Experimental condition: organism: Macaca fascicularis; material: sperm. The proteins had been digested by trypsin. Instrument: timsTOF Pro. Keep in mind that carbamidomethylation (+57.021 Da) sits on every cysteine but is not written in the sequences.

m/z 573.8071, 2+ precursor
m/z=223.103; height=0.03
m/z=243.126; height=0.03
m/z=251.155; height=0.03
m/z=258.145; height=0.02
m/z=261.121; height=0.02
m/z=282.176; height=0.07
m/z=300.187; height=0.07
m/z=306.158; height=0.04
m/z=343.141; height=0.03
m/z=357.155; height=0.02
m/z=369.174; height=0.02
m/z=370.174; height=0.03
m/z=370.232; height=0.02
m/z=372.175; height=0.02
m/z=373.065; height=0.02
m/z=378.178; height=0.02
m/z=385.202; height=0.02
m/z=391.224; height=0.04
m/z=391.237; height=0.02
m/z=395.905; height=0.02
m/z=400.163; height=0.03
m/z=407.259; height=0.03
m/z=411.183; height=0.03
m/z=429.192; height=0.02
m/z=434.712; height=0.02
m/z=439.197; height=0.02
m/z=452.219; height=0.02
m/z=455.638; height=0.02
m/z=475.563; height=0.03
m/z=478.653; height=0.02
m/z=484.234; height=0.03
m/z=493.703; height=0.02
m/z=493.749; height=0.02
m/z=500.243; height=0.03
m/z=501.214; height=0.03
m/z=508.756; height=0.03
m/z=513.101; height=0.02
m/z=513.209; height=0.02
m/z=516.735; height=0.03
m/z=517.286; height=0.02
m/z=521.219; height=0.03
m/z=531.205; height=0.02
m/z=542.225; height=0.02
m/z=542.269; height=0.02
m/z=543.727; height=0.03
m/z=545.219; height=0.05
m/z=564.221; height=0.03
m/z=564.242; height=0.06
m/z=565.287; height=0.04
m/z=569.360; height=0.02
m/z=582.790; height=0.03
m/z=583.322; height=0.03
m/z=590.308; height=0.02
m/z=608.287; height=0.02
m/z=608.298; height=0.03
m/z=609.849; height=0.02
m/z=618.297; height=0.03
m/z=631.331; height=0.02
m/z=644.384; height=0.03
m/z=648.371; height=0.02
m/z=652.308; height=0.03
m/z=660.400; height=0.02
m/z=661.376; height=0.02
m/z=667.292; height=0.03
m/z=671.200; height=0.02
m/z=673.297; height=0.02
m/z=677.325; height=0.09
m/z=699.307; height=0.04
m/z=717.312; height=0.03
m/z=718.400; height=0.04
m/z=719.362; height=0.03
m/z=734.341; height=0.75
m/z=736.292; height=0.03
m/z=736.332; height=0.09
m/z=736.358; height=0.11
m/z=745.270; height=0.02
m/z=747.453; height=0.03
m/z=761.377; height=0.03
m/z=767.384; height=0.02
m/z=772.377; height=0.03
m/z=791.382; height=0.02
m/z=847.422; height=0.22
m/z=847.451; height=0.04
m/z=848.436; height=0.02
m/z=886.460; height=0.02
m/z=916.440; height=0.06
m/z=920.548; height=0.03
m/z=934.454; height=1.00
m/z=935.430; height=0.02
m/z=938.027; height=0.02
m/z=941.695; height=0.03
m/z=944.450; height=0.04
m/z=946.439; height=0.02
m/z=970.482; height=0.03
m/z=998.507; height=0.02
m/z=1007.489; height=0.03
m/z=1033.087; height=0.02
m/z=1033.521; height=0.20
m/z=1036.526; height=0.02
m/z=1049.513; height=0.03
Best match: IVSIGLEEMR
Certainty: confident
Other contenders: none found
Molecular formula: C49H87N13O16S | Calculated monoisotopic mass: 1145.6114 Da | Matched intensity: 54% | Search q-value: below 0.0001 | Observed mass: 1145.600 Da | Order taken from the database: M9-R10
Peak assignments:
| m/z | ion |
|---|---|
| 306.158 | y2 +MR |
| 564.242 | y4 +EE |
| 677.325 | y5 +L |
| 734.341 | y6 +G |
| 847.422 | y7 +I |
| 934.454 | y8 +S |
| 1033.521 | y9 +V |
| 300.187 | b3 +IVS |
| 717.312 | y6-NH3 |
| 916.440 | y8-H2O |
| 508.756 | y9-NH3²⁺ |
| 282.176 | b3-H2O |
| 565.287 | parent-NH3²⁺ |
| 372.175 | LEE internal |
| 429.192 | GLEE internal |